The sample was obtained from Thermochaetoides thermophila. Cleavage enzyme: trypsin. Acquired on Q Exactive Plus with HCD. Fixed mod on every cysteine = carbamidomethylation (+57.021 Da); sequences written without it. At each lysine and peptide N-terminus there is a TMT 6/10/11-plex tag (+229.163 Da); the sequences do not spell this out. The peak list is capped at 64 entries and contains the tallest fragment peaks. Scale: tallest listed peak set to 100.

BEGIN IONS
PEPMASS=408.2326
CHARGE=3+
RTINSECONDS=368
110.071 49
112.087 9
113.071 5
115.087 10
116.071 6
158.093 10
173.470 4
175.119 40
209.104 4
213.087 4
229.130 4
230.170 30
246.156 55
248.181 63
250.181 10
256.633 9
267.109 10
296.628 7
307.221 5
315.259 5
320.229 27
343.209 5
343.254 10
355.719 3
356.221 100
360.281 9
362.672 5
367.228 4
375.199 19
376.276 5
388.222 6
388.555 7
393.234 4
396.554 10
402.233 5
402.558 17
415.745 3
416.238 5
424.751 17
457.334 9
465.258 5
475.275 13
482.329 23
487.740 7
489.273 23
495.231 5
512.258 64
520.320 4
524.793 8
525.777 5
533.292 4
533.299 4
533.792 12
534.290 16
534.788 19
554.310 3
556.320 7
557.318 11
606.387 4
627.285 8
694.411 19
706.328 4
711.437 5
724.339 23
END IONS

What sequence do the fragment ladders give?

In neutral form, the 3+ precursor at m/z 408.2326 has a mass of 1221.676 Da.

y-ion ladder, read starting at the C-terminus, from H2O plus a proton (19.018):
y1 175.119: +156.101 = R
y2 246.156: +71.037 = A
y3 375.199: +129.043 = E
y4 512.258: +137.059 = H
y5 627.285: +115.027 = D
y6 724.339: +97.054 = P
From the last y ion to the whole peptide (MH+): 498.34 = a gap that fits L/I + R, after taking off the terminal +229.16 (order open)

b series, read from the N-terminus, beginning at a proton (1.007):
b1 343.254: +342.247 = L/I with the terminal +229.16
b? 711.437: +368.183 = residues not identified by this step

Between the cleavages of b 343.254 and y 724.339, by the precursor mass: 156.10 = R

Sequence matched: LRPDHEAR (theoretical mass 1221.678 Da). Telling L from I takes more than these masses.

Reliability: 0.99
Peak labels: 110.071 immonium H; 112.087 immonium R-NH3; 158.093 y1-NH3+; 175.119 y1+; 213.087 internal PD; 229.130 y2-NH3+; 230.170 tag ion; 246.156 y2+; 250.181 b2++; 256.633 y4++; 267.109 internal HE; 315.259 a1+; 343.254 b1+; 356.221 b4++; 362.672 y6++; 375.199 y3+; 402.233 prec-H2O+++; 402.558 prec-NH3+++; 415.745 b5-H2O++; 416.238 b5-NH3++; 424.751 b5++; 482.329 b2-NH3+; 489.273 b6++; 495.231 y4-NH3+; 512.258 y4+; 524.793 b7++; 627.285 y5+; 694.411 b4-NH3+; 706.328 y6-H2O+; 711.437 b4+; 724.339 y6+